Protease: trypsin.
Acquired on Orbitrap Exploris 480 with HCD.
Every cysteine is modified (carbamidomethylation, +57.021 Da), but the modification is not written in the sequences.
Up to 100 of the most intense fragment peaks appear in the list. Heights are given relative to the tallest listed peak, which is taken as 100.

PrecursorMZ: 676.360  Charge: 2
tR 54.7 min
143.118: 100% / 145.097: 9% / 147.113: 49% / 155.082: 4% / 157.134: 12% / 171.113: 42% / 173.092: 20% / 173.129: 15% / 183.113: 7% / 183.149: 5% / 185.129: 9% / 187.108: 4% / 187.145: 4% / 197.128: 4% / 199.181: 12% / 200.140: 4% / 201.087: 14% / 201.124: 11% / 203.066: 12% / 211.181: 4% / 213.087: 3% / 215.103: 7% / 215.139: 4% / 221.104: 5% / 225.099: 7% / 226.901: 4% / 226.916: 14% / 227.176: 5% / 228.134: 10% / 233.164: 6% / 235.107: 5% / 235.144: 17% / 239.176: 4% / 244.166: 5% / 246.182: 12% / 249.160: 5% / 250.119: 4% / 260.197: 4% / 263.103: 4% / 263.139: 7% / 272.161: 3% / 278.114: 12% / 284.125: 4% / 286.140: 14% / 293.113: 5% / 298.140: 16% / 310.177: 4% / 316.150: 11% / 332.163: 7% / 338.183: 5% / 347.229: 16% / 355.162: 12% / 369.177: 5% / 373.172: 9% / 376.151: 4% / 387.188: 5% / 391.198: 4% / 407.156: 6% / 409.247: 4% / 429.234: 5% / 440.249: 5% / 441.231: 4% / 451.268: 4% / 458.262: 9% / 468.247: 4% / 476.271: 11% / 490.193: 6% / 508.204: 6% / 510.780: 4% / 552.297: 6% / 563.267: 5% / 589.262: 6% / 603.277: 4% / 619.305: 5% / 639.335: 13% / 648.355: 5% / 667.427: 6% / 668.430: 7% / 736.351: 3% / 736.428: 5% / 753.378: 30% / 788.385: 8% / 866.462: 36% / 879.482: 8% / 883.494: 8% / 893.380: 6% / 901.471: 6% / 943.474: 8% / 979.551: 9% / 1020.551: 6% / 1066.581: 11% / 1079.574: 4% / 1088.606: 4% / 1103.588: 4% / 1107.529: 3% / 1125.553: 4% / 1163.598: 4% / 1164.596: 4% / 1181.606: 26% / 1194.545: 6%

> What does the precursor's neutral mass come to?
Neutral mass = 2 × (m/z − 1.00728) = 1350.705 Da.

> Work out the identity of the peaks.
y1 +K = 147.113 | y2 +V = 246.182 | y3 +Y = 409.247 | y6 +LVN[+0.9840] = 736.428 | y7 +F = 883.494 | y8 +H = 1020.551 | y8^2 = 510.780 | b2 +TV = 201.124 | b3 +M = 332.163 | b8 = 943.474 | y7-NH3 = 866.462 | b2-H2O = 183.113 | a2 = 173.129

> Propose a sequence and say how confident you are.
TVMHFLVN[+0.9840]YVK - 95%

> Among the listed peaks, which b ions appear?
b2, b3 and b8.